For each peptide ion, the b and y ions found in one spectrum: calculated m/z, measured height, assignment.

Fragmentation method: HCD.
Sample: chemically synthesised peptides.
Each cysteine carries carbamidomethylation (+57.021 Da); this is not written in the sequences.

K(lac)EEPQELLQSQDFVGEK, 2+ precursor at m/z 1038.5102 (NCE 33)
> 147.113 42 <y1+>
> 276.155 31 <y2+>
> 330.166 88 <b2+>
> 333.177 54 <y3+>
> 432.245 38 <y4+>
> 459.209 100 <b3+>
> 579.314 21 <y5+>
> 694.341 30 <y6+>
> 809.410 21 <y14++>
> 813.362 16 <b6+>
> 822.399 14 <y7+>
> 909.431 78 <y8+>
> 1037.490 34 <y9+>
> 1150.574 74 <y10+>
> 1263.658 51 <y11+>
> 1392.701 34 <y12+>
> 1617.812 50 <y14+>

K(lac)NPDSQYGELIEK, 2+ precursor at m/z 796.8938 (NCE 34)
> 147.113 13 <y1+>
> 276.155 18 <y2+>
> 315.166 84 <b2+>
> 389.239 11 <y3+>
> 412.219 3 <b3+>
> 502.324 18 <y4+>
> 631.366 4 <y5+>
> 639.814 21 <y11++>
> 688.388 27 <y6+>
> 851.451 29 <y7+>
> 979.509 5 <y8+>
> 1066.542 35 <y9+>
> 1181.568 16 <y10+>
> 1278.621 100 <y11+>
> 1392.664 7 <y12+>

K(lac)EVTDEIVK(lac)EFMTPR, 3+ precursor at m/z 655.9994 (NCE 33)
> 175.119 44 <y1+>
> 272.172 42 <y2+>
> 326.168 15 <y5++>
> 330.166 52 <b2+>
> 373.219 35 <y3+>
> 429.234 33 <b3+>
> 490.747 17 <y7++>
> 504.260 32 <y4+>
> 530.282 8 <b4+>
> 645.309 22 <b5+>
> 651.328 81 <y5+>
> 774.352 45 <b6+>
> 780.371 100 <y6+>
> 887.436 39 <b7+>
> 980.487 89 <y7+>
> 986.504 21 <b8+>
> 1079.555 32 <y8+>